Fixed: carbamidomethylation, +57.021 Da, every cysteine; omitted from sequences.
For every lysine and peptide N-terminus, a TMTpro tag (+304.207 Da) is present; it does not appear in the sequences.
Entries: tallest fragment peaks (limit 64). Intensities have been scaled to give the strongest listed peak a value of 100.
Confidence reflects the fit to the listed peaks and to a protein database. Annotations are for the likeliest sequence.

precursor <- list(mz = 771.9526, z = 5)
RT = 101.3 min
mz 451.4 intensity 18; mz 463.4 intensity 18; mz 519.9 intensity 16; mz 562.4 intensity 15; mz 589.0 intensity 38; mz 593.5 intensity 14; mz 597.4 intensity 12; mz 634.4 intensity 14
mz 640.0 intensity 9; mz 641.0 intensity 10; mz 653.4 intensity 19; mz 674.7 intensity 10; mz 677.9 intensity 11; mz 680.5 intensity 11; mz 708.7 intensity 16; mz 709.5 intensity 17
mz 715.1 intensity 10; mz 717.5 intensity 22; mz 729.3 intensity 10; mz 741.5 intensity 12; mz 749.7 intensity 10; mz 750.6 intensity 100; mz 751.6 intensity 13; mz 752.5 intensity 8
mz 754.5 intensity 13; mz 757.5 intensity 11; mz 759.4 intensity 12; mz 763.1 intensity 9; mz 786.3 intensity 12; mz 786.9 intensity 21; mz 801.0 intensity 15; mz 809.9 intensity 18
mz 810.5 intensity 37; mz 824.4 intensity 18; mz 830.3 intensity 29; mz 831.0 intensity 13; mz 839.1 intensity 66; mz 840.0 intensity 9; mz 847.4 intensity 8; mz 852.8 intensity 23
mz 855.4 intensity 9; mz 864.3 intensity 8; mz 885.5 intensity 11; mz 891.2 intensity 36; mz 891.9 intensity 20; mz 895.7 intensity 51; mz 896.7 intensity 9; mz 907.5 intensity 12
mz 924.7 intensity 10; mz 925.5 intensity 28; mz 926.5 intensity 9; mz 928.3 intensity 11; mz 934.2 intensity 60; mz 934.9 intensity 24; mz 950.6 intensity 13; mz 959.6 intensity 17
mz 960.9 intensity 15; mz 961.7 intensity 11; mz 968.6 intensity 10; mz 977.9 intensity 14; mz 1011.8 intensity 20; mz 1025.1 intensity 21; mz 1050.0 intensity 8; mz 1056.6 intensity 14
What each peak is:
m/z 451.4: y1 +K
m/z 589.0: y8++
m/z 839.1: y12++
m/z 895.7: y13++ +L
m/z 891.2: y21+++
m/z 934.2: y22+++ +E
m/z 1050.0: y25+++ +DTM
m/z 562.4: b2 +QE
m/z 709.5: b3 +F
m/z 824.4: b4 +D
m/z 925.5: b5 +T
m/z 1056.6: b6 +M
m/z 750.6: b10++
m/z 968.6: b14++
m/z 907.5: b5-H2O
m/z 1011.8: y15++ or y24+++
m/z 926.5: b5 M+1
Top hit: QEFDTMEDQAGDYTMLQDQEGDMDHGLK, high
PTMs: only the fixed ones | Formula: C149[13C]14H249N37[15N]4O60S3 | Calculated mass: 3854.7207 Da | Explained intensity: 44% | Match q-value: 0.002

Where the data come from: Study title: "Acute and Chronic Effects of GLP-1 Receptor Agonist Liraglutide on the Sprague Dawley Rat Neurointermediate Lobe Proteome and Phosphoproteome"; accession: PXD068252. Source species: Rattus norvegicus. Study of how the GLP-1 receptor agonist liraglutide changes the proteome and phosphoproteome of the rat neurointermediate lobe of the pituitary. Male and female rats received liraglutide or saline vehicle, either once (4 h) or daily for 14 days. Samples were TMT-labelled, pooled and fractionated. Sample details: material: neurointermediate lobe of pituitary; strain: Sprague Dawley; fraction: 10. Cleaved with trypsin. Tandem mass spectra were obtained on Orbitrap Fusion Lumos by means of CID fragmentation. Low-resolution MS/MS; allow 0.5 m/z on fragment masses.